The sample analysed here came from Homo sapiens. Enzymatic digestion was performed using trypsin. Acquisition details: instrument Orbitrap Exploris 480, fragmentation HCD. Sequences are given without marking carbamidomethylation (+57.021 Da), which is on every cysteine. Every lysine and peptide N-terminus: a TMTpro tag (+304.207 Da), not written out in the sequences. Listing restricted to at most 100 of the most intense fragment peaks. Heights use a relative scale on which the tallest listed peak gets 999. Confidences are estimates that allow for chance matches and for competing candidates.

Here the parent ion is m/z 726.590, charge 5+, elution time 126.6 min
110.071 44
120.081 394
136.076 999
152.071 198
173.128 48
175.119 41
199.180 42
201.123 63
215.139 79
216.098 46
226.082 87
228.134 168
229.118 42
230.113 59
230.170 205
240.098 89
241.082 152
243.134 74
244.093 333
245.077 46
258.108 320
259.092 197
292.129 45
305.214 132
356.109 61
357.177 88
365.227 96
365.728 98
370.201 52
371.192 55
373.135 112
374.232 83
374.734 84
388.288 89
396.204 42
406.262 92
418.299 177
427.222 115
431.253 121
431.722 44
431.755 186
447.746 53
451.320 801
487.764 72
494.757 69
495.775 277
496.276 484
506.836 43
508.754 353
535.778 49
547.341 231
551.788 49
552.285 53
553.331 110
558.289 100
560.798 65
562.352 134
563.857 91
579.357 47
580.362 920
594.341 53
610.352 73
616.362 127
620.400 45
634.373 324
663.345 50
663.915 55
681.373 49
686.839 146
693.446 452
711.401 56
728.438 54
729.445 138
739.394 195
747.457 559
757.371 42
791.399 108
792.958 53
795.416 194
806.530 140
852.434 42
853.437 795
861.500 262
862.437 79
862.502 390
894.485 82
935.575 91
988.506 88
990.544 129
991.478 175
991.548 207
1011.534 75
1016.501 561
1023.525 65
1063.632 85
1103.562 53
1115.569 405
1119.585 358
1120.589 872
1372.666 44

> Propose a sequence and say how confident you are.
TSTSNVEQYQAMVTSLEESLNKEK
P(correct): 99%

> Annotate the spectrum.
136.076 Imm-Y | 305.214 tag ion | 357.177 VEQ internal | 406.262 b1 | 451.320 y1 | 506.836 y3^2 | 562.352 y2-H2O | 563.857 y4^2 | 580.362 y2 | 594.341 b3 | 620.400 y5^2 | 663.915 y6^2 | 681.373 b4 | 728.438 y7^2 | 792.958 y8^2 | 795.416 b5 | 894.485 b6 | 1023.525 b7